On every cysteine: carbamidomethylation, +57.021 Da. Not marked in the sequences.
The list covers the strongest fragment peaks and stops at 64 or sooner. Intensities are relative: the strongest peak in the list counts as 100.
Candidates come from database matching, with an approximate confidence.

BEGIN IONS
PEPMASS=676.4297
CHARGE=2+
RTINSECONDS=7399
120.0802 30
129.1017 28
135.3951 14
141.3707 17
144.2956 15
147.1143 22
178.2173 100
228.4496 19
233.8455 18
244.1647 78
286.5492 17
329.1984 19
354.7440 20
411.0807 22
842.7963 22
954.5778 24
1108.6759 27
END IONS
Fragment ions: 147.1143 is y1 +K, 244.1647 is y2 +P, 954.5778 is y8, 1108.6759 is b10, 129.1017 is y1-18
Assignment: KGIVLLEELLPK
Conf.: fairly high
Modifications: none
Chemical formula: C64H114N14O17
Calculated monoisotopic mass: 1350.8486 Da
Error: -2.8 ppm
Backbone bonds with an ion: 3 of 11
Source protein: Mitochondrial fission 1 protein (FIS1, Q9Y3D6)
Protein positions: 53-64

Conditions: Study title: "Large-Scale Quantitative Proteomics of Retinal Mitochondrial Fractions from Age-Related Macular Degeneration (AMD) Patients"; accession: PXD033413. The sample analysed here came from Homo sapiens. Sample conditions: material: retinal pigment epithelium, organelle-enriched fraction; clinical group: early AMD (Minnesota Grading System stage 2). Proteins were digested with trypsin. Analysis was carried out on Orbitrap Fusion Lumos.